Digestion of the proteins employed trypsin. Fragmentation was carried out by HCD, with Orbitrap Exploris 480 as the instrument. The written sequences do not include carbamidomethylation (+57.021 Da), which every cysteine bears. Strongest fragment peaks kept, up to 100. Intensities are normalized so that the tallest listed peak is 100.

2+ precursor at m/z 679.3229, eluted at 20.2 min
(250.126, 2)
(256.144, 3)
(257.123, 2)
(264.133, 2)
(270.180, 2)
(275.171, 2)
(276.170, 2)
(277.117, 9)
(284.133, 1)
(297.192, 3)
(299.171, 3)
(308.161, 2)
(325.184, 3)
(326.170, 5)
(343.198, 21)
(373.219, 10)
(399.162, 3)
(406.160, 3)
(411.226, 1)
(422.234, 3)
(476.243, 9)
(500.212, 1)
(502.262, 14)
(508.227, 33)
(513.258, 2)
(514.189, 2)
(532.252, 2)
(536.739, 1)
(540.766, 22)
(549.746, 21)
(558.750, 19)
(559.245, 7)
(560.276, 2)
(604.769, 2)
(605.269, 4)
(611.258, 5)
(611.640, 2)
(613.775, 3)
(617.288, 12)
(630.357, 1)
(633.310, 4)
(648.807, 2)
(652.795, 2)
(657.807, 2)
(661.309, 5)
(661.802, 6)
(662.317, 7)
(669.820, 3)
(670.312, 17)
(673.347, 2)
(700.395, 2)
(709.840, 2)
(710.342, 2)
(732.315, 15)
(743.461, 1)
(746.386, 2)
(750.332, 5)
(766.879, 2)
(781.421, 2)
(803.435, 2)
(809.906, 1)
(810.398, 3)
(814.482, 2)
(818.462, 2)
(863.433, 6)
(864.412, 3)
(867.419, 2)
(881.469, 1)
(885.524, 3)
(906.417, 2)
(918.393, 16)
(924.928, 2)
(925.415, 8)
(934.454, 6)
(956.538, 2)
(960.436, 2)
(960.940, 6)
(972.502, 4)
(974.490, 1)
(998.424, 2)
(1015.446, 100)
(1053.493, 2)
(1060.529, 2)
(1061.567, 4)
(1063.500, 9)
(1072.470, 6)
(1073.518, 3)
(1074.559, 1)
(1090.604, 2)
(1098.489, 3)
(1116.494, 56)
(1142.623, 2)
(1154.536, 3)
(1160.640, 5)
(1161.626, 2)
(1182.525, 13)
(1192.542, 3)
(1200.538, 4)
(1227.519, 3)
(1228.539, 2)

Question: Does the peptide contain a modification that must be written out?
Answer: Modifications to report: none.

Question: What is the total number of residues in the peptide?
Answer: Residue count: 11.

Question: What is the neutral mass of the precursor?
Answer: 1356.631 Da, which is the difference m/z − 1.00728 multiplied by 2.

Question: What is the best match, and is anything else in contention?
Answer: LQTPWDDEPTR
Estimated confidence: 99%

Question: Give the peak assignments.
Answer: b3-H2O = 325.18, b3-NH3 = 326.17, b3 = 343.20, y3 = 373.22, int PWD = 399.16, b4-H2O = 422.23, int TPWD = 500.21, y4 = 502.26, y8 2+ = 508.23, int PWDD = 514.19, y9-H2O 2+ = 549.75, y9 2+ = 558.75, y10-H2O 2+ = 613.78, y5 = 617.29, prec-H2O 2+ = 670.31, y6 = 732.32, y7 = 918.39, y8-NH3 = 998.42, y8 = 1015.45, y9-H2O = 1098.49, y9 = 1116.49, y10-NH3 = 1227.52